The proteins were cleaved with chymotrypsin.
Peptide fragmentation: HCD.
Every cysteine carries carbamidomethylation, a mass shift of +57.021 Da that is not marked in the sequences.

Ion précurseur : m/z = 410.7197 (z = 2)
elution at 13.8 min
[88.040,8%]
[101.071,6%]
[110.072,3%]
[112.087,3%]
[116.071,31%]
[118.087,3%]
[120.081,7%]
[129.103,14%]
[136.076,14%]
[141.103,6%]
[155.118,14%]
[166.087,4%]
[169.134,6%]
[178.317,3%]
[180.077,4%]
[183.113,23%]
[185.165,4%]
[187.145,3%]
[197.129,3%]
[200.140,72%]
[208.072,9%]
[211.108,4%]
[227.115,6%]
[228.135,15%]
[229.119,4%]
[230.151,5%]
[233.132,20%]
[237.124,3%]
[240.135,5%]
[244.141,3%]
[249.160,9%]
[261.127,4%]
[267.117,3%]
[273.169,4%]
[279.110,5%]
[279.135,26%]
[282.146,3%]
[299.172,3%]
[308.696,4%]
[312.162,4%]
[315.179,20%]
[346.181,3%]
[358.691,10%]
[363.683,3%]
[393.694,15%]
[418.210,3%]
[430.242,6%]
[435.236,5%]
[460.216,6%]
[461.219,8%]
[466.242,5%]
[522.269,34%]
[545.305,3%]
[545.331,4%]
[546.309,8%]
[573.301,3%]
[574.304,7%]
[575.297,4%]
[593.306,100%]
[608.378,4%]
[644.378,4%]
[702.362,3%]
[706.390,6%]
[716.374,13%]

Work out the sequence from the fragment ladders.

The precursor, m/z 410.7197 with charge state 2+, has neutral mass 819.425 Da.

y ladder from the C-terminus, baseline water + proton = 19.018:
y2 279.135: +260.117 = a gap, perhaps L/I + M(+15.99), or P + Y
y3 435.236: +156.101 = R
y4 522.269: +87.033 = S
y5 593.306: +71.037 = A
y6 706.390: +113.084 = L/I
Intact peptide (MH+) less the final y ion: 114.04 = N

We read the b series from the N-terminus, starting from a proton (1.007):
b2 228.135: +227.128 = a gap, perhaps A + R, or L/I + N, or Q + V
b3 299.172: +71.037 = A

From these steps alone: NLASR{260.117}. L = Leu or Ile.

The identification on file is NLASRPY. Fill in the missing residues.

260.117 = PY (calculated 260.116)
The whole peptide comes to 819.424 Da, against 819.425 measured.

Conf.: secure, 99%
Peak identities: y5 593.31, a2 200.14, y4 522.27, y2 279.14, int. ASR 315.18, b2 228.14, immonium Y 136.08, y6 706.39, y3 435.24, y5-H2O 575.30, b2-NH3 211.11, int. SR 244.14, y3-NH3 418.21, b3 299.17, immonium R-NH3 112.09, b3-NH3 282.15